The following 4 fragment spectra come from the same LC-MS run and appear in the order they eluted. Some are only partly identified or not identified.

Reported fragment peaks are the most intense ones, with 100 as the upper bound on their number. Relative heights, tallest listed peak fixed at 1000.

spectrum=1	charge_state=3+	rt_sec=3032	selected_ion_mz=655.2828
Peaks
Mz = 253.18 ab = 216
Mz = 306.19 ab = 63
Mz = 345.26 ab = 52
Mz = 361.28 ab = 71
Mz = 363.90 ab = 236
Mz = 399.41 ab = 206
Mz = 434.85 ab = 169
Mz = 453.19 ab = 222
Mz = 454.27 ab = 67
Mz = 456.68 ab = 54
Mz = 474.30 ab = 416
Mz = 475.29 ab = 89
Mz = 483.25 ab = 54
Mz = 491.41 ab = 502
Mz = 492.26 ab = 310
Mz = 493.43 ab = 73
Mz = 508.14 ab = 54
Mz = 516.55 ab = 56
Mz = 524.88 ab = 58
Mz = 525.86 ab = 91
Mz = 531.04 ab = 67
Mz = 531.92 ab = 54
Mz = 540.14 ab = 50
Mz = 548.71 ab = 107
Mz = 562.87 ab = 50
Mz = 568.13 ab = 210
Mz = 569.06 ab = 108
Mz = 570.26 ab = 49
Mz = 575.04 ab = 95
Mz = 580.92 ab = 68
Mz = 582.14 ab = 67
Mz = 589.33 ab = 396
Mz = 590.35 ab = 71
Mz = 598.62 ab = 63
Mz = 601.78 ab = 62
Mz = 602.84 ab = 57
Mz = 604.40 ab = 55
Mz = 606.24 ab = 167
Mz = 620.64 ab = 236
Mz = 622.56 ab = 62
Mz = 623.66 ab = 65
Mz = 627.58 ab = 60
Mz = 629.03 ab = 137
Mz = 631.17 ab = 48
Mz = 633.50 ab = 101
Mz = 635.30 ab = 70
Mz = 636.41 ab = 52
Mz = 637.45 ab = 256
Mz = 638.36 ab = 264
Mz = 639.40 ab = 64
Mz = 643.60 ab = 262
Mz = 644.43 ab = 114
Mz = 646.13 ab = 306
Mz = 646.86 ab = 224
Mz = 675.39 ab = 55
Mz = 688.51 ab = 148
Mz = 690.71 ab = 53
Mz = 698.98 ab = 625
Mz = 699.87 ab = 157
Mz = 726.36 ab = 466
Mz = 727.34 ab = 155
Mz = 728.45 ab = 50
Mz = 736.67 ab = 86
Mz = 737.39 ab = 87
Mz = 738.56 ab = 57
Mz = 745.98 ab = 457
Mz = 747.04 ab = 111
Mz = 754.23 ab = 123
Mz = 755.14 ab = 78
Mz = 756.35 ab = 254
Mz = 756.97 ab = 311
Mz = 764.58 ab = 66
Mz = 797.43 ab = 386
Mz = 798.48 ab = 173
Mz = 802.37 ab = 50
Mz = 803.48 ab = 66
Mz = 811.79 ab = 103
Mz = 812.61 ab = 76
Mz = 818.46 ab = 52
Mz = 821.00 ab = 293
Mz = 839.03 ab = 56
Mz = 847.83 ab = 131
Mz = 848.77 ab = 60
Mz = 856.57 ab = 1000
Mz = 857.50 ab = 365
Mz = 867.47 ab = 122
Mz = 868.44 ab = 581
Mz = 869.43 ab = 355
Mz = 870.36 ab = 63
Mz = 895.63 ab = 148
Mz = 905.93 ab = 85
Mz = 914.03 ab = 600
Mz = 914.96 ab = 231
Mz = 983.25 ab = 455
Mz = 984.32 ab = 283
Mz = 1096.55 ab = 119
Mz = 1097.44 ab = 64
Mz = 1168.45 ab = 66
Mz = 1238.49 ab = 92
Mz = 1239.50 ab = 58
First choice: HDAEN[+0.9840]GENDIAAHDIGER
Estimated confidence: 98%
Modified residues: deamidation on N5
Theoretical neutral mass: 1962.8304 Da
Cleavages seen: 14 of 17
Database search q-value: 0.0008
Peak annotations: y3 361.28 | y4 474.30 | y5 589.33 | y6 726.36 | y6(2+) 363.90 | y7 797.43 | y7(2+) 399.41 | y8 868.44 | y9(2+) 491.41 | y11(2+) 606.24 | y13(2+) 698.98 | y14(2+) 756.35 | y15(2+) 821.00 | y16(2+) 856.57 | y17(2+) 914.03 | b2 253.18 | b4 453.19 | b5 568.13 | b7 754.23 | b9 983.25 | b12 1238.49 | b13(2+) 688.51 | b14(2+) 745.98 | b15(2+) 802.37 | b17(2+) 895.63 | b3-H2O 306.19 | b8(2+) or y8(2+) 434.85 | b10(2+) or y10(2+) 548.71 | y10 or b10 1096.55 | b4+i 454.27 | y4+i 475.29 | y5+i 590.35 | y6+i 727.34 | b7+i 755.14 | y7+i 798.48 | y8+i 869.43 | b9+i 984.32 | b12+i 1239.50

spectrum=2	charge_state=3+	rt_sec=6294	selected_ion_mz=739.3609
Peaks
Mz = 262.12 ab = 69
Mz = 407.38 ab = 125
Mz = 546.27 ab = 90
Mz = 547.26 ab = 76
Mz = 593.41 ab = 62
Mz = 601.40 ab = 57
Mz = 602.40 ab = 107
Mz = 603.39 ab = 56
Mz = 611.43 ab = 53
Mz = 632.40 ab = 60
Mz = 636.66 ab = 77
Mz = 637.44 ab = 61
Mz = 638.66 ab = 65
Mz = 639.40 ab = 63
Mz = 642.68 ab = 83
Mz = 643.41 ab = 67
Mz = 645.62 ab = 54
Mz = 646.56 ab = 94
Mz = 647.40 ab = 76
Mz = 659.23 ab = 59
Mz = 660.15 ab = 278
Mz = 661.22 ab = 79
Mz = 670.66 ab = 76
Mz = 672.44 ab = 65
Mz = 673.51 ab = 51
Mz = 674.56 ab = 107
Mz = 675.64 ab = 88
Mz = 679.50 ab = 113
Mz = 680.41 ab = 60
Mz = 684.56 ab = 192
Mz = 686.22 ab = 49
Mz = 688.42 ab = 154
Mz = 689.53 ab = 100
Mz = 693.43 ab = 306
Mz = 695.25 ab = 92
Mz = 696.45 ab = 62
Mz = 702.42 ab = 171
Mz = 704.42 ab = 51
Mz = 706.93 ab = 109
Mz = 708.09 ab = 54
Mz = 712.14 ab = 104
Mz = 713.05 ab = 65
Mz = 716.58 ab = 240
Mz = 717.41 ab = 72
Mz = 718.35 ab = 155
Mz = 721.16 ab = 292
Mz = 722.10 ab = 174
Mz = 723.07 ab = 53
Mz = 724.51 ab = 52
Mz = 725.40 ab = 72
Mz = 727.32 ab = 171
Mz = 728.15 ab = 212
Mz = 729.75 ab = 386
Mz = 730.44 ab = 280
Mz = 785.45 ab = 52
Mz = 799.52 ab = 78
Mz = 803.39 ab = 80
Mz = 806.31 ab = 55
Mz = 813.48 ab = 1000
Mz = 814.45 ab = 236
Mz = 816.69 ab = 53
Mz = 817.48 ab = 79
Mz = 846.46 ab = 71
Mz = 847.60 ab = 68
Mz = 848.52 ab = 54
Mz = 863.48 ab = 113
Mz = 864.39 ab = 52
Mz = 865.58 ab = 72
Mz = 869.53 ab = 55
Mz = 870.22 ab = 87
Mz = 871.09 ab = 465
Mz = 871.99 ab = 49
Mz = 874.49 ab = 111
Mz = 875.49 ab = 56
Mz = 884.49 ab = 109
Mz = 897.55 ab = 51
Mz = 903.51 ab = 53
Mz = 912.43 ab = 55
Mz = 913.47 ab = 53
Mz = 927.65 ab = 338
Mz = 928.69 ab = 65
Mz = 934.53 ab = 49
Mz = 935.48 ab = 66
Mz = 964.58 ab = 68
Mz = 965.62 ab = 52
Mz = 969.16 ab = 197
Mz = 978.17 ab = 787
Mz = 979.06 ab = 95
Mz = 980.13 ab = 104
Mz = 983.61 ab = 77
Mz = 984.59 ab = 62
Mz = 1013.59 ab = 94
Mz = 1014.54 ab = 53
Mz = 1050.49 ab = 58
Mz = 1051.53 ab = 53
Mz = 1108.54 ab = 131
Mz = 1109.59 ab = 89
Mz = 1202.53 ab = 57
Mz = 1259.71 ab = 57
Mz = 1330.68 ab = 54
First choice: NM[+15.9949]TLN[+0.9840]GHVGFDSLPDQLVNK
Estimated confidence: 75%
Lower-ranked matches: something unlisted (confidence 25%)
Peak annotations: y5 601.40 | y7 813.48 | y7(2+) 407.38 | y9 1013.59 | y16(2+) 871.09 | y17(2+) 927.65 | y18(2+) 978.17 | b2 262.12 | b7 785.45 | b8 884.49 | b11(2+) 602.40 | b13(2+) 702.42 | b13-H2O(2+) 693.43 | b16-H2O(2+) 863.48 | y6 or y13(2+) 716.58 | y7+i 814.45 | y9+i 1014.54

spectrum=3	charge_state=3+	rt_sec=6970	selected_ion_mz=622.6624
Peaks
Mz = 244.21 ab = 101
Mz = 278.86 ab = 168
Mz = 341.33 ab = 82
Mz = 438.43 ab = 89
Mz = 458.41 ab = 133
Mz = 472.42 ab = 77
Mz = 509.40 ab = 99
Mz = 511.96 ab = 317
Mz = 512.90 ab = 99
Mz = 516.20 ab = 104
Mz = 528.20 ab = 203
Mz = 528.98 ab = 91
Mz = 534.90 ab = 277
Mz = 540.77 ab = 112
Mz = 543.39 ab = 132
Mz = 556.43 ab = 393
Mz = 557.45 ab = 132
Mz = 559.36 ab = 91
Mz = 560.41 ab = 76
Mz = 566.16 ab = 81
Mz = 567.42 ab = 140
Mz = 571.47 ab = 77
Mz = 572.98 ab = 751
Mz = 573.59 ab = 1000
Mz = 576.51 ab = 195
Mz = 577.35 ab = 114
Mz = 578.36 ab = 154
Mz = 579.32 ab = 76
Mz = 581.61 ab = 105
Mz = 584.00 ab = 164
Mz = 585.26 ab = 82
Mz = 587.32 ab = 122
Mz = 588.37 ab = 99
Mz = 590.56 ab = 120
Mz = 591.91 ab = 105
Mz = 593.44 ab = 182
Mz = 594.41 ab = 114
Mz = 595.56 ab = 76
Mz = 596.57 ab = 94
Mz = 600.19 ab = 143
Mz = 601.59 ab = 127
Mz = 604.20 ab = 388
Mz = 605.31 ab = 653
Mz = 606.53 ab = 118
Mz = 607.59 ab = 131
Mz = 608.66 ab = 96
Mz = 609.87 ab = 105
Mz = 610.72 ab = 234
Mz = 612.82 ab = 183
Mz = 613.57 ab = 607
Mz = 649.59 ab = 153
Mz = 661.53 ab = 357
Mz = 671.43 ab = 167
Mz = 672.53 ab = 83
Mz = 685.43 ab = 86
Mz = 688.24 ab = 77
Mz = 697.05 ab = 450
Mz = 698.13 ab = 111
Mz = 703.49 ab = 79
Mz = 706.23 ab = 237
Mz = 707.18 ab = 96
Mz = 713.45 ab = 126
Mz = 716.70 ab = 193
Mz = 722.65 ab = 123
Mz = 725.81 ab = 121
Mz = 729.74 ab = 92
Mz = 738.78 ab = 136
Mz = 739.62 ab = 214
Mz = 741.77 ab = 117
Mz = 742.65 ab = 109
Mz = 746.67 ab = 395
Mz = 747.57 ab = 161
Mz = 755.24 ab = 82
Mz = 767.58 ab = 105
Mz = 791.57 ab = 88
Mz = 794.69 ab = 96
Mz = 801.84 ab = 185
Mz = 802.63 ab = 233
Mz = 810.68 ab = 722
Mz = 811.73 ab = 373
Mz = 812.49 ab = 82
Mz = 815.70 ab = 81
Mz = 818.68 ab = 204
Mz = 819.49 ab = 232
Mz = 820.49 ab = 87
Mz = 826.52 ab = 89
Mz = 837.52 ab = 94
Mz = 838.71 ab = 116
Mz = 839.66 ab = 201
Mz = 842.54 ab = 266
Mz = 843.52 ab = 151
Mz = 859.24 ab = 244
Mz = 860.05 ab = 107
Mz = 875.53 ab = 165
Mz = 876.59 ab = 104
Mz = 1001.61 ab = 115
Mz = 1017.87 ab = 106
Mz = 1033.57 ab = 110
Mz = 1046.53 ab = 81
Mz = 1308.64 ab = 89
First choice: FPQVAGIEFGFDPSKPK as its M+2 isotope
Estimated confidence: 99%
Modified residues: none
Theoretical neutral mass: 1862.9567 Da
Cleavages seen: 13 of 16
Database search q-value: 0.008
Peak annotations: y2 244.21 | y5 556.43 | y6 671.43 | y7 818.68 | y8 875.53 | y8(2+) 438.43 | y9(2+) 511.96 | y10(2+) 576.51 | y12(2+) 661.53 | y13(2+) 697.05 | y14(2+) 746.67 | y15(2+) 810.68 | y16(2+) 859.24 | b4 472.42 | b5 543.39 | b7 713.45 | b8 842.54 | b10 1046.53 | b12 1308.64 | b13(2+) 703.49 | y5+i 557.45 | y6+i 672.53 | b8+i 843.52 | y8+i 876.59

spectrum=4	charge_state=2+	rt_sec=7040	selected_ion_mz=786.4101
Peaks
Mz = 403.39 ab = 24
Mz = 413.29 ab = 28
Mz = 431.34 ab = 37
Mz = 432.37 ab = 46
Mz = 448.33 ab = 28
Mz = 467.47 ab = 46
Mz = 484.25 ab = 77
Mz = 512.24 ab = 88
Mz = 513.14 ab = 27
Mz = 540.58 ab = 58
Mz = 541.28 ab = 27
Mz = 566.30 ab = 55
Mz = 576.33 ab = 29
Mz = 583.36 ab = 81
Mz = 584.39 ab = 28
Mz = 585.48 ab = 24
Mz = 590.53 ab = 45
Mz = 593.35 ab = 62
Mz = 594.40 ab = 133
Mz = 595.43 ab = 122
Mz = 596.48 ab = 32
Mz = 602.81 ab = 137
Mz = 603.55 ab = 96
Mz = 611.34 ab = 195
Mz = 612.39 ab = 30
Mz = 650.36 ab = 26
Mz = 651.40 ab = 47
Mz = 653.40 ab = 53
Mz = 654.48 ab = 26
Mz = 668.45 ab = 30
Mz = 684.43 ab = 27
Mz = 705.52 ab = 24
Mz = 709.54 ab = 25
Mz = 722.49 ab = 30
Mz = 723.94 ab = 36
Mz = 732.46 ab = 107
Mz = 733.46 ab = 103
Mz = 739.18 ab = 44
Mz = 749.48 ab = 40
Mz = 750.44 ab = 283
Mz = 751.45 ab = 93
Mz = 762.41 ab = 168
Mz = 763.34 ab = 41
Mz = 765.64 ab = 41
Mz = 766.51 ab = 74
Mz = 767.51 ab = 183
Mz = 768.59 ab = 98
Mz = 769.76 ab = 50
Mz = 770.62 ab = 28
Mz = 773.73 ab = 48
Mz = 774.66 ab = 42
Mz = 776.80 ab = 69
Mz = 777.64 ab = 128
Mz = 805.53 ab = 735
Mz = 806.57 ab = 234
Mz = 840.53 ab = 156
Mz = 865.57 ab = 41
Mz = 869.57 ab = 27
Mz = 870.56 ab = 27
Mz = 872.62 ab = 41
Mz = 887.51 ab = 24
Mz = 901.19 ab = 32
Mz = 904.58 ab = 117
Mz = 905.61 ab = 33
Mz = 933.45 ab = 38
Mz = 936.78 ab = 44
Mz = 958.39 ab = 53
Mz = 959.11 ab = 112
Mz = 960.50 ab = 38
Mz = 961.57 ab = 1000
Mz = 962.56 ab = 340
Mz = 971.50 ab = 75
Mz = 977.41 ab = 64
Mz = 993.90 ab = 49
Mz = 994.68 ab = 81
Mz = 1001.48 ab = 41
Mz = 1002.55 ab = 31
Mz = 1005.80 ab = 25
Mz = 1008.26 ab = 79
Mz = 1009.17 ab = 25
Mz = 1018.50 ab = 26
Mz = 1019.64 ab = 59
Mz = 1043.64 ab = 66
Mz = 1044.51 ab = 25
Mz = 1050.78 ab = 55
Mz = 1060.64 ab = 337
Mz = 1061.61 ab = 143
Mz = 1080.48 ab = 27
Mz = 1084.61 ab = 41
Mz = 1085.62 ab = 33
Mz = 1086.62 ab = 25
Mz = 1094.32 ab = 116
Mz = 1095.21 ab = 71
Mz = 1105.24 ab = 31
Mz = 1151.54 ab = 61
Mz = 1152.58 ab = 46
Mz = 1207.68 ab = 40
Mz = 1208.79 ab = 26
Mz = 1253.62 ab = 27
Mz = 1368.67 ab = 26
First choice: YSNFVGVPIYLN[+0.9840]GK
Estimated confidence: 98%
Modified residues: deamidation on N12
Theoretical neutral mass: 1570.8031 Da
Cleavages seen: 8 of 13
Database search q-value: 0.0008
Peak annotations: y4 432.37 | y7 805.53 | y8 904.58 | y9 961.57 | y10 1060.64 | y11 1207.68 | b4 512.24 | b5 611.34 | b6 668.45 | b7 767.51 | b11 1253.62 | b12 1368.67 | y8-NH3 887.51 | y10-NH3 1043.64 | b5-H2O 593.35 | b5-NH3 594.40 | b6-H2O 650.36 | b6-NH3 651.40 | b7-H2O 749.48 | b7-NH3 750.44 | b9-NH3 960.50 | a4 484.25 | a5 583.36 | p-H2O(2+) 777.64 | b4+i 513.14 | b5+i 612.39 | b7-NH3+i 751.45 | b7+i 768.59 | y7+i 806.57 | y8+i 905.61 | y9+i 962.56 | y10-NH3+i 1044.51 | y10+i 1061.61 | y11+i 1208.79

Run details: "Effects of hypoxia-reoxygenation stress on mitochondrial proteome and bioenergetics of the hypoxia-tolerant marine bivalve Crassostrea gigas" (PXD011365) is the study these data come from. Species sampled: Magallana gigas. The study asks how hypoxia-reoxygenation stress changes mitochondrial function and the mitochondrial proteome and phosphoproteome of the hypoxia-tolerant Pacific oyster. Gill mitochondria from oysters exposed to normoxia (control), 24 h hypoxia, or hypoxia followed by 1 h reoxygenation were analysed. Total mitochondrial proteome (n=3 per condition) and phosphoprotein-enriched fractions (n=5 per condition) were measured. The digestion used trypsin. Peptides were fragmented with CID. The fragment scans are low resolution (about ±0.5 m/z).